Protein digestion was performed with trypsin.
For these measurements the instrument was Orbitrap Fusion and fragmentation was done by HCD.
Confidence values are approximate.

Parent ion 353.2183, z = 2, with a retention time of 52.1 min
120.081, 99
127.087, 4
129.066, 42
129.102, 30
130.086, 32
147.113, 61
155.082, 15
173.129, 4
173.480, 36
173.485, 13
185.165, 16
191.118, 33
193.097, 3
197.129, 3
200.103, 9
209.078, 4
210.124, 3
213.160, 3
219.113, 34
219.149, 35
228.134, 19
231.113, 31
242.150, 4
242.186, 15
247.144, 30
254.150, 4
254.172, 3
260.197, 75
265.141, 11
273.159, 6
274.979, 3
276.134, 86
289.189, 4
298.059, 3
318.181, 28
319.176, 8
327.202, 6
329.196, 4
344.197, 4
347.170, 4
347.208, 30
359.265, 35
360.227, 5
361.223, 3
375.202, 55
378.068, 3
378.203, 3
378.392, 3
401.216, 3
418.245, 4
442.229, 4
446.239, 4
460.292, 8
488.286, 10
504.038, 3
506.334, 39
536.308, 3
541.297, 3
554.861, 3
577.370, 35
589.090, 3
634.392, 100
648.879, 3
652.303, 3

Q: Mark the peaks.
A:
120.08  Imm-F
129.07  b2
129.10  y1-18
130.09  y1-17
147.11  y1
185.17  internal VI-28
191.12  internal AF-28
200.10  b3
213.16  internal VI
219.11  internal AF
219.15  internal FV-28
242.19  y2-18
247.14  internal FV
260.20  y2
276.13  internal GAF
289.19  y5^2
318.18  internal AFV
319.18  a4
347.17  b4
359.27  y3
360.23  internal FVI
375.20  internal GAFV
418.25  a5
446.24  b5
506.33  y4
577.37  y5
634.39  y6

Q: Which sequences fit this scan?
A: AGAFVIK, 99%

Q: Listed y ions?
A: y1, y2, y3, y4, y5 and y6.

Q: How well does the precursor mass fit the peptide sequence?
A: Using the theoretical m/z of 353.2183, one obtains an error of -0.1 ppm.

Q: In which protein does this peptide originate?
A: Argininosuccinate lyase (ARG7, P22675), residues 83 to 89 (not unique: other genes encoding it, 1).

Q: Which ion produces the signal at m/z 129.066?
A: It is b2 at m/z 129.066: the first 2 residues (AG), charge 1+.